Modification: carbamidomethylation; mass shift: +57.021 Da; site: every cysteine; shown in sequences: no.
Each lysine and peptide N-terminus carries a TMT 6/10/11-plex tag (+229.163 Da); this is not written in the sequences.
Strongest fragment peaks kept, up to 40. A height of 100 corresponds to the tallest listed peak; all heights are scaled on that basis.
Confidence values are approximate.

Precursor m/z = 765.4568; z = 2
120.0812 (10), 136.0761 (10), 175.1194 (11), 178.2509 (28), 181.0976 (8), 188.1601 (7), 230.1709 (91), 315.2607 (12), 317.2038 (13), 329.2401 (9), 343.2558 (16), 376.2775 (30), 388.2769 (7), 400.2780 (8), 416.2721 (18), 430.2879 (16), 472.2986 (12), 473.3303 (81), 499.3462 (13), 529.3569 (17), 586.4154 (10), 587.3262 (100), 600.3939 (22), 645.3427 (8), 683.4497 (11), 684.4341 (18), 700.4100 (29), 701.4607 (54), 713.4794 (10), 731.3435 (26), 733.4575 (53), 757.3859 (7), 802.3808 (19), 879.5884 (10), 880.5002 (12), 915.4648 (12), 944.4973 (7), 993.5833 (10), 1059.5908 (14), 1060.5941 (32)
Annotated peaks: 376.2775 [y1 +K]; 473.3303 [y2 +P]; 586.4154 [y3 +L]; 733.4575 [y4 +M[+15.9949]]; 343.2558 [b1 +L]; 472.2986 [b2 +E]; 587.3262 [b3 +D]; 700.4100 [b4 +L]; 944.4973 [b6 +PM[+15.9949]]; 879.5884 [y6-CH4SO]; 880.5002 [b6-CH4SO]; 993.5833 [b7-CH4SO]; 315.2607 [a1]; 230.1709 [cleaved tag]
Peptide candidates: {"LEDLPM[+15.9949]LPK": "99%"}
Modified residues: oxidation on M6
Elemental formula: C64[13C]8H122N12[15N]2O19S
Precursor mass error: +3.3 ppm
Matched intensity: 53%
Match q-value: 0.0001
Residues whose order the peaks leave open: none

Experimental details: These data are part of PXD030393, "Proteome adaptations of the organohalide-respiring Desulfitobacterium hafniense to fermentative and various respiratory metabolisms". Source organism: Desulfitobacterium hafniense DCB-2. Conditions of this sample: strain: DCB-2; material: cells; extract: OFF-Gel peptide fraction; fraction: 01. Protease used: trypsin. Spectra from Orbitrap Fusion Lumos, fragmentation method HCD.